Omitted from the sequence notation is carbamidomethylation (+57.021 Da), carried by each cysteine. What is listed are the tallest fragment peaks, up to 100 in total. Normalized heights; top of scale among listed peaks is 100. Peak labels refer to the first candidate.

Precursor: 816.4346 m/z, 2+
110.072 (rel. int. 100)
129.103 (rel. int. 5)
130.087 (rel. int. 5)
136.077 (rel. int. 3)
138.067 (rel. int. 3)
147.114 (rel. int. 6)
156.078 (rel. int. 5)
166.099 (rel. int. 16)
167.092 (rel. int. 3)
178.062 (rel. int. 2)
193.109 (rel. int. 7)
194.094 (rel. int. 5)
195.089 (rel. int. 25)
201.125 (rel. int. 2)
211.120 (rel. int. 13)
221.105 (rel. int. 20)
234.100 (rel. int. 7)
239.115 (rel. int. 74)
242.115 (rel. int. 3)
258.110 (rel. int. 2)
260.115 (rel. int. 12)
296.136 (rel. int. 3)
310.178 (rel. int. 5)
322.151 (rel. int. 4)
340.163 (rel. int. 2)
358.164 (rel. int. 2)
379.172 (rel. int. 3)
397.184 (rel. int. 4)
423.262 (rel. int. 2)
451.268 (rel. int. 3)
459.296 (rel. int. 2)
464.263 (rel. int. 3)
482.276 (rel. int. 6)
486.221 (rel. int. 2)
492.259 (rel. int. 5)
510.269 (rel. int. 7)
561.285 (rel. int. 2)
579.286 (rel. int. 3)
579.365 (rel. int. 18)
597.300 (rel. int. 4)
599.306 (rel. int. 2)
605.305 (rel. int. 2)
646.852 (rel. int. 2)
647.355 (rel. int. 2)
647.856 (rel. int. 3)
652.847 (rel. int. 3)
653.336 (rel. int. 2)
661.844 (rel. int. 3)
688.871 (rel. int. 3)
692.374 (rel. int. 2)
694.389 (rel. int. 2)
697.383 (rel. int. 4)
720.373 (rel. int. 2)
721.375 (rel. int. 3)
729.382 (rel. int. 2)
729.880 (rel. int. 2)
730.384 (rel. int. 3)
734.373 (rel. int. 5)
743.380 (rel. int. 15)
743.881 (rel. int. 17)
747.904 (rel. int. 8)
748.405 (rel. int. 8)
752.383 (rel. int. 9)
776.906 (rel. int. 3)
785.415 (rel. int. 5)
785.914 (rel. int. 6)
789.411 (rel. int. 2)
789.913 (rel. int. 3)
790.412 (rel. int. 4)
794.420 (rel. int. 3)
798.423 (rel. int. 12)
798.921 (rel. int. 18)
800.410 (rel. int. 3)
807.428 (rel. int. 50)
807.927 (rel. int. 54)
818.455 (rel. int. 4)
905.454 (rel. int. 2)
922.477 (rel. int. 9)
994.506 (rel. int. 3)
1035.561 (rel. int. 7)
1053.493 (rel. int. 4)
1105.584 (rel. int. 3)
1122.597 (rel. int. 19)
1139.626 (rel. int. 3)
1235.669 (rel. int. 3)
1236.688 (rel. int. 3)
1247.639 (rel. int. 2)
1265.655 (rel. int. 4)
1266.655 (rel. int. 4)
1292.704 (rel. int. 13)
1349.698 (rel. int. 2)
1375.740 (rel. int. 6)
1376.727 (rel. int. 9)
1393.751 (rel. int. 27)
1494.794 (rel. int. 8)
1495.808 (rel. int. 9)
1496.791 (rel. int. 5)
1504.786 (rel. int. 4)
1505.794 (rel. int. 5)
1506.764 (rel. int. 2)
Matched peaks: y1 +K 147.114 | y2 +Y 310.178 | y3 +L 423.262 | y4 +R 579.365 | y5 +D 694.389 | y7 +NN 922.477 | y8 +L 1035.561 | y9 +S 1122.597 | y10 +L 1235.669 | y11 +G 1292.704 | y11(2+) 646.852 | y12 +T 1393.751 | y12(2+) 697.383 | y13 +T 1494.794 | y13(2+) 747.904 | b2 +HT 239.115 | b3 +T 340.163 | b4 +G 397.184 | b5 +L 510.269 | b6 +S 597.300 | b10 1053.493 | b11(2+) +R 605.305 | b12(2+) +L 661.844 | b13(2+) +Y 743.380 | y1-18 129.103 | y1-17 130.087 | y7-17 905.454 | y12-18 1375.740 | y12-17 1376.727 | y12-17(2+) 688.871 | b2-18 221.105 | b3-18 322.151 | b4-18 379.172 | b5-18 492.259 | b6-18 579.286 | b7-18 692.374 | b12-18(2+) 652.847 | b12-17(2+) 653.336 | b13-18(2+) 734.373 | a2 211.120 | a5 482.276 | precursor-18(2+) 807.428 | precursor-17(2+) 807.927 | internal LS 201.125 | Imm-H 110.072 | Imm-Y 136.077 | y11(2+) 13C 647.355 | y11(2+) 13C2 647.856 | b13(2+) 13C 743.881 | y13(2+) 13C 748.405 | y13 13C 1495.808
Candidate peptides:
- HTTGLSLNNDRLYK (0.99)
Theoretical neutral mass: 1630.8427 Da
Precursor mass error: +7.3 ppm
Cleavages seen: 12 of 13
From protein: Microsomal triglyceride transfer protein large subunit (MTTP, P55157)
Protein positions: 22-35
Organism: Homo sapiens

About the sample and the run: The sample material stems from Homo sapiens. Conditions of this sample: method: Q Exactive, LC-MS/MS. Frag. method: HCD.